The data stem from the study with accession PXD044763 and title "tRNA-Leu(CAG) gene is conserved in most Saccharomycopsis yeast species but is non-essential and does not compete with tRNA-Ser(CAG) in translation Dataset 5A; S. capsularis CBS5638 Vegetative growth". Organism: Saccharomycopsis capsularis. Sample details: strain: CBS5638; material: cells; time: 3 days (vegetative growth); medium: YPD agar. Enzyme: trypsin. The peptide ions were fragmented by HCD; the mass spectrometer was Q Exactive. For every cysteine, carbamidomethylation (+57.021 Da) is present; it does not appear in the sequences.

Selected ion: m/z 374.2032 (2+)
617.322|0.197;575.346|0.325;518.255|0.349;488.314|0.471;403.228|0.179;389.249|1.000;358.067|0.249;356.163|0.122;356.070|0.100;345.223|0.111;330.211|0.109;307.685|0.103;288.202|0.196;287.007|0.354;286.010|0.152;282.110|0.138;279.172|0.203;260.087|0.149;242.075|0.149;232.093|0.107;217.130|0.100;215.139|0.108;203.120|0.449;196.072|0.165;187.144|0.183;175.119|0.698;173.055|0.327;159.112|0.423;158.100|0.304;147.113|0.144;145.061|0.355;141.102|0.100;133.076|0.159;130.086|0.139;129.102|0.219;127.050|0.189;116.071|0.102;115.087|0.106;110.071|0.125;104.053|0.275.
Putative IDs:
* DGSVTLR | 95%
PTMs: none
Molecular formula: C30H54N10O12
Monoisotopic mass: 746.3923 Da
Precursor mass error: -0.6 ppm
Intensity explained: 46%
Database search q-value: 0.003
From protein: glycine--tRNA ligase (DASC09_035270, A0AAV5QNU7)
Position in protein: 688-694
Neutral mass: 746.392 Da
Order taken from the database: D1-G2
Matched peaks: a2 (145.061), b2 (173.055), y1 (175.119), internal TL-28 (187.144), internal TL (215.139), a3 (232.093), b3-18 (242.075), b3 (260.087), y5-18^2 (279.172), y2 (288.202), y6-18^2 (307.685), y3 (389.249), y4 (488.314), y5 (575.346)